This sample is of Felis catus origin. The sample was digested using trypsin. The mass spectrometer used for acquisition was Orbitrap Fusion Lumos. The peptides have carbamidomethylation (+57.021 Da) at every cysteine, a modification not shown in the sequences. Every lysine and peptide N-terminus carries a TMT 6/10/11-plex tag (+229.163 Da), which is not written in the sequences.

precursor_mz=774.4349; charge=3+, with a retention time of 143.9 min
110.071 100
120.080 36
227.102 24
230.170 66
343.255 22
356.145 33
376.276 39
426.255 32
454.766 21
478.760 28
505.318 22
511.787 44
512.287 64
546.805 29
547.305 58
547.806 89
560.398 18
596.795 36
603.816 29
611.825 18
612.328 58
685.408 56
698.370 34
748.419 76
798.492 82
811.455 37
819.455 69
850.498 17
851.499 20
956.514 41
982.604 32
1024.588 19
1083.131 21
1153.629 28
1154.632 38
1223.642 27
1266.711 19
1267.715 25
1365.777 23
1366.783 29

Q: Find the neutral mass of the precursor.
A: (m/z − 1.00728) × 3 = 2320.283 Da.

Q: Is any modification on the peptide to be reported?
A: Modifications to report: none.

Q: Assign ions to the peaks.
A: imm H 110.071, cleaved tag 230.170, b(1) 343.255, int. PEE 356.145, y(1) 376.276, y(6)++ 478.760, y(2) 505.318, b(4) 685.408, y(4) 748.419, b(5) 798.492, y(5) 819.455, y(6) 956.514, b(7) 1024.588, b(8) 1153.629, b(8) M+1 1154.632, b(9) 1266.711, b(9) M+1 1267.715, b(10) 1365.777, b(10) M+1 1366.783

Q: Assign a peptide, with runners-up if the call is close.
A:
1. LVQDLPEELVHAGWEK, probability 99%

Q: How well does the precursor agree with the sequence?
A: The calculated m/z comes out at 774.4350, for an error of -0.2 ppm.